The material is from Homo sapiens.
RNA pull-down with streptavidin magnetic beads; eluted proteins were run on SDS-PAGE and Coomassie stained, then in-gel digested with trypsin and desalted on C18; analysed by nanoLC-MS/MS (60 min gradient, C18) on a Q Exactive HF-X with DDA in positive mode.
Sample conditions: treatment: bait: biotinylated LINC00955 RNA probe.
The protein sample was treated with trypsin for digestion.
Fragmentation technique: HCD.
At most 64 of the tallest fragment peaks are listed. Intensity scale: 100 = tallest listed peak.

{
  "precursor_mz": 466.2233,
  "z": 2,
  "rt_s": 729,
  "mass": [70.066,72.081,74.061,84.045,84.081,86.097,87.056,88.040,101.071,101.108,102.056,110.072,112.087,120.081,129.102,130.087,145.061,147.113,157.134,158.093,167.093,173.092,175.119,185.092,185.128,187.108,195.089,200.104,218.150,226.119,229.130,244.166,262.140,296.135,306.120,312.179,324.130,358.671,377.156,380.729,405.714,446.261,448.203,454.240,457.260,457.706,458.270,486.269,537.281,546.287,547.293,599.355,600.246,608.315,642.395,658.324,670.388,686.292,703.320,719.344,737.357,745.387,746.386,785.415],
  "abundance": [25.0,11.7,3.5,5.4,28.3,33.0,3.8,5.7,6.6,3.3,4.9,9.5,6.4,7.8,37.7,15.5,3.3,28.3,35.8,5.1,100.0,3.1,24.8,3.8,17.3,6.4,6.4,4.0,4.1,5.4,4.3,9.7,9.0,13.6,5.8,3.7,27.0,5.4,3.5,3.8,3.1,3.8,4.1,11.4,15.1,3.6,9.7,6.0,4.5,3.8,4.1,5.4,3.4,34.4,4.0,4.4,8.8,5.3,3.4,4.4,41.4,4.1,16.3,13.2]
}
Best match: H[+57.0215]EASGFAR, probability 70% or [+57.0215]-HEASGFAR, probability 20%
Same sequence; the site is what is uncertain.
Explained peaks (top candidate):
- a1, 167.093
- y7, 737.357
- y6, 608.315
- b2, 324.130
- y1, 175.119
- a2, 296.135
- immonium H, 110.072
- immonium F, 120.081
- immonium R-NH3, 112.087
- b2-H2O, 306.120
- immonium E-H2O, 84.045
- b6, 686.292
- y1-NH3, 158.093
- immonium E, 102.056
- y5, 537.281
- y7-H2O, 719.344
- y2-NH3, 229.130
- parent-NH3++, 457.706
- b3-H2O, 377.156